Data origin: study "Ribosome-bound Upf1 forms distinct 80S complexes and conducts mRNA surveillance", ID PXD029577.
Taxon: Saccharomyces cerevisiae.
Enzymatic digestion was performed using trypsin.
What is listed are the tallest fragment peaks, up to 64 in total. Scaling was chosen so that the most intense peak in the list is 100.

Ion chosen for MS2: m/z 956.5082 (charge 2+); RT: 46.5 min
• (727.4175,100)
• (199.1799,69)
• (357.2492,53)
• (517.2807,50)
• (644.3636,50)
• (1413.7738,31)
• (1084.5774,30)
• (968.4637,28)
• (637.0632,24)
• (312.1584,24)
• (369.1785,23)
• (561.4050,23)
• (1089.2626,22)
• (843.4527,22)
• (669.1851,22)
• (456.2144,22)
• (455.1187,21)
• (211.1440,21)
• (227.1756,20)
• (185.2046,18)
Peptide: LIDGTSQIELDPIC[Carbamidomethyl]PLK [90%]
Elemental formula: C84H142N20O28S
Bonds covered: 5 of 16
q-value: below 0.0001
Protein: Trafficking protein particle complex II-specific subunit 65 (TRS65, P32893)
Residues: 268-284
Order taken from the database: D3-I8, E9-D11, P12-I13, P15-K17
Fragment ions: y3 = 357.2492, y4 = 517.2807, y6 = 727.4175, y9 = 1084.5774, b2 = 227.1756, a2 = 199.1799, int PI = 211.1440